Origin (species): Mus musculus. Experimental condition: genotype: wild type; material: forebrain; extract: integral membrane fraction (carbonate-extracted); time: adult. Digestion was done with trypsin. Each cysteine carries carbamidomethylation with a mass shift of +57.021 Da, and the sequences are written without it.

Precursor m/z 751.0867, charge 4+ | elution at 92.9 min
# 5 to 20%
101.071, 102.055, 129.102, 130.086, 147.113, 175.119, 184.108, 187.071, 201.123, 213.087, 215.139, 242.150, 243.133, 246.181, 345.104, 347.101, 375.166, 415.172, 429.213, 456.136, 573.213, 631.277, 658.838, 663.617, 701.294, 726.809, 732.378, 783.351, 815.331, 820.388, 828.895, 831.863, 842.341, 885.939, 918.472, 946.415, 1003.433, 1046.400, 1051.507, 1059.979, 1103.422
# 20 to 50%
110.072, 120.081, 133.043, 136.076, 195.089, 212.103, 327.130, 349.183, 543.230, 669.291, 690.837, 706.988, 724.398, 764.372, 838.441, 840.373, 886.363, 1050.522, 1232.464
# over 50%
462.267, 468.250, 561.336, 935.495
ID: GGGVHYEDACGELEFGDDETM(ox)KTLQVK
Estimated probability: 90%
Modifications: oxidation on M21 | Chemical formula: C126H193N33O48S2 | Monoisotopic mass: 3000.3117 Da | Bonds covered: 10 of 26 | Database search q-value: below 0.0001 | Neutral mass: 3000.318 Da | Order not shown by the fragments: G1-D8, G16-Q25
Peaks accounted for: immonium Q = 101.071 | immonium E = 102.055 | immonium H = 110.072 | immonium F = 120.081 | y1-H2O = 129.102 | y1-NH3 = 130.086 | immonium C(cam) = 133.043 | immonium Y = 136.076 | y1 = 147.113 | y2 = 246.181 | internal-DAC = 347.101 | y12-CH4SO²⁺ = 658.838 | y12²⁺ = 690.837 | y13-CH4SO²⁺ = 732.378 | y13²⁺ = 764.372 | b8 = 815.331 | y14²⁺ = 828.895 | b9 = 886.363 | b10 = 1046.400 | b11 = 1103.422 | b12 = 1232.464
Looks chimeric with: HGGYQPSDEHKTDLNPDNLQGGDDLDPNYVLSSR, 5+, precursor 751.55. Ions: y1 = 175.119 | b2 = 195.089 | y3 = 349.183 | b4 = 415.172 | y4 = 462.267 | b5 = 543.230 | y5 = 561.336 | y6 = 724.398 | y7 = 838.441 | b8 = 842.341 | y8 = 935.495 | y9 = 1050.522